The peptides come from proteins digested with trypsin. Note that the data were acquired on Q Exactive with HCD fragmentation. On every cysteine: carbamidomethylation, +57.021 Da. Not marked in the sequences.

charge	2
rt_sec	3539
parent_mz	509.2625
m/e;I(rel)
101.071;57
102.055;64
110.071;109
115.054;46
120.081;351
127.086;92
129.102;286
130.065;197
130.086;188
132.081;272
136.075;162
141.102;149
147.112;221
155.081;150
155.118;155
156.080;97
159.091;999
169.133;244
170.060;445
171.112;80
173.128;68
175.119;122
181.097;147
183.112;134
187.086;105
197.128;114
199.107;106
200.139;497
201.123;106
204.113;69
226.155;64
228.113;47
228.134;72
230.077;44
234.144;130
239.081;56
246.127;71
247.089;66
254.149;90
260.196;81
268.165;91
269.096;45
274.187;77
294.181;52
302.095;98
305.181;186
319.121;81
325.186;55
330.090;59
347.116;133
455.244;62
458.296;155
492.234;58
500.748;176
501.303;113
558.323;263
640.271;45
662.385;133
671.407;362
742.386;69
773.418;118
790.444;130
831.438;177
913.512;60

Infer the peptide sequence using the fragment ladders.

Since the precursor at m/z 509.2625 has charge 2+, its neutral mass is 1016.510 Da.

y ladder, read from the C-terminal end, beginning with water plus a proton (19.018):
y1 147.112: +128.094 = K
y2 234.144: +87.032 = S
y3 305.181: +71.037 = A
y5 501.303: +196.122 = perhaps P + V (order unknown)
y6 558.323: +57.020 = G
y7 671.407: +113.084 = L/I
y8 831.438: +160.031 = C(+57.02)
From the last y ion up to MH+: 186.08 = W

These steps get as far as WCLG(196.122 Da)ASK, leaving the gaps open. L stands for leucine or isoleucine, which have the same mass.

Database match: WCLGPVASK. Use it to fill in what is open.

The gap of 196.122 is PV, calculated 196.121.
Its calculated mass is 1016.511 Da, and the precursor gives 1016.510.

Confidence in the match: very high
Annotation: 147.11 [y1 +K], 234.14 [y2 +S], 305.18 [y3 +A], 501.30 [y5 +PV], 558.32 [y6 +G], 671.41 [y7 +L], 831.44 [y8 +C], 347.12 [b2 +WC], 129.10 [y1-H2O], 130.09 [y1-NH3], 319.12 [a2], 500.75 [precursor-NH3++], 254.15 [int(GPV)], 268.17 [int(LGP)], 325.19 [int(GPVA)], 159.09 [Imm-W]